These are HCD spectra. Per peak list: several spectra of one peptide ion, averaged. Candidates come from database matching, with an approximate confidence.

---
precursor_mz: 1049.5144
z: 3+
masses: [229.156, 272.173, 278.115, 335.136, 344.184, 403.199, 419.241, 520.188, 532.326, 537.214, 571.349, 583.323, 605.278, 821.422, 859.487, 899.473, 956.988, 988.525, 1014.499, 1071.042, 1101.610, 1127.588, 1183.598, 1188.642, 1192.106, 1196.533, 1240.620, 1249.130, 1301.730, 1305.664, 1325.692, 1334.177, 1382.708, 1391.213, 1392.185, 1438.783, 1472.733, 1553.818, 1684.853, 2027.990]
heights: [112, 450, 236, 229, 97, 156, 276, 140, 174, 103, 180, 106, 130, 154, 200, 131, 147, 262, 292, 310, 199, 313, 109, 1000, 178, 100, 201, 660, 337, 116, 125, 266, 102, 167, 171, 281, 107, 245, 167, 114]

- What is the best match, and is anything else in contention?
  AMYNGINELIDDLMDHISLENNVLFPR - secure, 99%

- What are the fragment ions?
  272.173: y2, 278.115: internal YN, 335.136: internal YNG, 419.241: y3, 520.188: b5-NH3, 532.326: y4, 537.214: b5, 859.487: y7, 899.473: y15++, 956.988: y16++, 988.525: y8, 1014.499: y17++, 1071.042: y18++, 1101.610: y9, 1127.588: y19++, 1183.598: y20-NH3++, 1188.642: y10, 1192.106: y20++, 1240.620: y21-NH3++, 1249.130: y21++, 1301.730: y11, 1305.664: y22++, 1334.177: y23++, 1391.213: y24++, 1438.783: y12, 1472.733: y25++, 1553.818: y13, 1684.853: y14, 2027.990: y17

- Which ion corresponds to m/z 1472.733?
  m/z 1472.733 represents y25++, namely the last 25 residues (YNGINELIDDLMDHISLENNVLFPR), charge 2+.